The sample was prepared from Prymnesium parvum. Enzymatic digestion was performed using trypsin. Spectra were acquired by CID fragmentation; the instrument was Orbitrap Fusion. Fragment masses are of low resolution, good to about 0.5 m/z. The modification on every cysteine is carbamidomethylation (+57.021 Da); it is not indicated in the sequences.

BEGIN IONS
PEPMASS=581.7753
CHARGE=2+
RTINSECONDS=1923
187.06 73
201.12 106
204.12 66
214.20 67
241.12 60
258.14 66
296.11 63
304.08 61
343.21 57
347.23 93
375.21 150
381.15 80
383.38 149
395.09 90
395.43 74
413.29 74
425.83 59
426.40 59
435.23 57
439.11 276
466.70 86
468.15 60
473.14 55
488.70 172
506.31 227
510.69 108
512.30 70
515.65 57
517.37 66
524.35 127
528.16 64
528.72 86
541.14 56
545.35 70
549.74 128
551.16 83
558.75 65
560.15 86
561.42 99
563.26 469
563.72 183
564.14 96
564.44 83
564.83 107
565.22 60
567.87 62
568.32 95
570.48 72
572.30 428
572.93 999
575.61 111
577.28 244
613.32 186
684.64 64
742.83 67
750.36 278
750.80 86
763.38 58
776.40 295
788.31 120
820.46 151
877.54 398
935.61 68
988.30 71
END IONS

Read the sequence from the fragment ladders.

Charge 2+ and m/z 581.7753 put the neutral mass of the precursor at 1161.536 Da.

Take water plus a proton (19.018) as the start and read the y series from the C-terminus:
y2 304.08: +285.06 = tentatively E + R, or V + W, order unknown
y3 375.21: +71.13 = A
y4 506.31: +131.10 = M
y5 577.28: +70.97 = A
y? 763.38: +186.10 = tentatively W, or A + D, or E + G, or S + V, order unknown
y? 820.46: +57.08 = G
Last y ion to MH+: 342.08 = tentatively R + W, order unknown

b ladder (N-terminus first), start = proton (1.007):
b? 214.20: +213.19 = tentatively G + R, or N + V, order unknown
b? 343.21: +129.01 = E
b? 788.31: +445.10 = a gap that this step does not resolve
b? 988.30: +199.99 = tentatively A + E, or L/I + S, or T + V, order unknown
End of the b ladder to MH+ - H2O: 156.23 = R

Given the precursor mass, the b ion at 988.30 and the y ion at 304.08 break bonds that are 128.83 apart: E

The steps fix {213.19}EG{186.10}AMAER, where a mass stands for residues that they leave open.

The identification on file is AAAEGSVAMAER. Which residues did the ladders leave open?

AAA accounts for the 213.19 gap (calc. 213.111).
SV accounts for the 186.10 gap (calc. 186.100).
The whole peptide comes to 1161.545 Da, against 1161.536 measured.

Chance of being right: 99%
Fragment ions: b3 = 214.20 | y2 = 304.08 | b4 = 343.21 | y3 = 375.21 | y4 = 506.31 | y10++ = 510.69 | b7-H2O = 568.32 | parent-H2O++ = 572.93 | y5 = 577.28 | y7 = 763.38 | b9 = 788.31 | y8 = 820.46 | b11 = 988.30